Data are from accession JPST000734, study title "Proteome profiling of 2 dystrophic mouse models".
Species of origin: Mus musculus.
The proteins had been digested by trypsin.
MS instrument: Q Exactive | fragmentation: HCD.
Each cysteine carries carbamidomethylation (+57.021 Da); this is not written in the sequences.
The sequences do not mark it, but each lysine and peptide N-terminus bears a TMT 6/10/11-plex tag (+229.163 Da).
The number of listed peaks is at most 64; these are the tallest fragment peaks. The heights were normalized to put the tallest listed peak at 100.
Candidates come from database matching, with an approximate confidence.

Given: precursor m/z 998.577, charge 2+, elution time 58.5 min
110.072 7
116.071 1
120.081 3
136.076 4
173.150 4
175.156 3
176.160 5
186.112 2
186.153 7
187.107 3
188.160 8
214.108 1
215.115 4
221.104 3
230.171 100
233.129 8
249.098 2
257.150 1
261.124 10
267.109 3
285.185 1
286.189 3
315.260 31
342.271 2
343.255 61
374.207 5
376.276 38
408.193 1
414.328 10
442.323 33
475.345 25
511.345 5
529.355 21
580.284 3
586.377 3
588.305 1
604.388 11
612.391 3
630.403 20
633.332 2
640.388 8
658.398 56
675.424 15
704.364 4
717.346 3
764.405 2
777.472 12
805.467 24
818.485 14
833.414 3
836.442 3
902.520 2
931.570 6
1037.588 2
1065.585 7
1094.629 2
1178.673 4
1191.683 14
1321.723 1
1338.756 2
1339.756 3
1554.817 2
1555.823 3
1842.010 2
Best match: LVSEFPYIE(me)AEVK
Conf.: probable, 90%
PTMs: methylation on E9 | Calculated monoisotopic mass: 1995.1334 Da | Share of listed intensity explained: 88% | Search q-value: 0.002 | Protein's organism: Mus musculus | Precursor neutral mass: 1995.139 Da
Fragment ions: y1 376.276, y2 475.345, y3 604.388, y4 675.424, y5 818.485, y6 931.570, y7 1094.629, y8 1191.683, y9 1338.756, y11 1554.817, b1 343.255, b2 442.323, b3 529.355, b4 658.398, b5 805.467, b6 902.520, b7 1065.585, b8 1178.673, b9 1321.723, y3-H2O 586.377, b3-H2O 511.345, b4-H2O 640.388, a1 315.260, a2 414.328, a4 630.403, a5 777.472, a7 1037.588, int. VS 187.107, int. PY-CO 233.129, int. IE(me) 257.150, int. PY 261.124, int. PYI 374.207, int. FPY 408.193, int. PYIE(me)A 588.305, int. PYIE(me)AE 717.346, imm F 120.081, imm Y 136.076, cleaved tag 230.171, y9 isotope 1339.756, y11 isotope 1555.823